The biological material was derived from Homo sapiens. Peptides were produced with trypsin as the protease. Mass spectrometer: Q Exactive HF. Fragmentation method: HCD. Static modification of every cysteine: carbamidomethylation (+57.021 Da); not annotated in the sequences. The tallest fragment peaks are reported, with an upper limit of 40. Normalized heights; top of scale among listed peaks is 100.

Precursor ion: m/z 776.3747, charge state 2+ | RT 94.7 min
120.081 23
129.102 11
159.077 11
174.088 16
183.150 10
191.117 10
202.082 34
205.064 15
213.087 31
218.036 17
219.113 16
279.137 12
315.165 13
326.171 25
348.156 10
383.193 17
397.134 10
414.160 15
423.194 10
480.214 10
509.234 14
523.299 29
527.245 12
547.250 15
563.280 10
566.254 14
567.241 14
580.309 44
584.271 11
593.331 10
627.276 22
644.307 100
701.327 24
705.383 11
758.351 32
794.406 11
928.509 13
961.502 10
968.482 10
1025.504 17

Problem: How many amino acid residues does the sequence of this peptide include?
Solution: A total of 16 residues.

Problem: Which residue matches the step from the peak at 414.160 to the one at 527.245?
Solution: Measured gap 113.085 versus residue mass 113.084: a match to leucine or isoleucine (L/I).

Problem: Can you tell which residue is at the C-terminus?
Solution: It is leucine or isoleucine (L/I).

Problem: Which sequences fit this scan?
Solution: NSPDLGPIGGPPNGM(ox)L - firm, 99%

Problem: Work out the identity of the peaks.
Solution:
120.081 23 ?
129.102 11 ?
159.077 11 ?
174.088 16 a2
183.150 10 ?
191.117 10 ?
202.082 34 b2
205.064 15 internal GM(ox)
213.087 31 internal PD
218.036 17 ?
219.113 16 ?
279.137 12 y2
315.165 13 ?
326.171 25 internal PDL
348.156 10 ?
383.193 17 internal PDLG
397.134 10 b4-NH3
414.160 15 b4
423.194 10 ?
480.214 10 ?
509.234 14 b5-H2O
523.299 29 ?
527.245 12 b5
547.250 15 y5
563.280 10 ?
566.254 14 b6-H2O
567.241 14 b6-NH3
580.309 44 y6-CH4SO
584.271 11 b6
593.331 10 internal PDLGPI
627.276 22 y6-NH3
644.307 100 y6
701.327 24 y7
705.383 11 ?
758.351 32 y8
794.406 11 b8
928.509 13 ?
961.502 10 ?
968.482 10 y10
1025.504 17 y11

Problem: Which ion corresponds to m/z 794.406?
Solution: That's b8 at m/z 794.406, in other words the first 8 residues (NSPDLGPI), charge 1+.

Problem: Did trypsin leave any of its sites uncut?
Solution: It has none.

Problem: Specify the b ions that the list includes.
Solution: b2, b4, b5, b6 and b8.

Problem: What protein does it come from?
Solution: Pumilio homolog 2 (PUM2, Q8TB72), residues 1051 to 1066.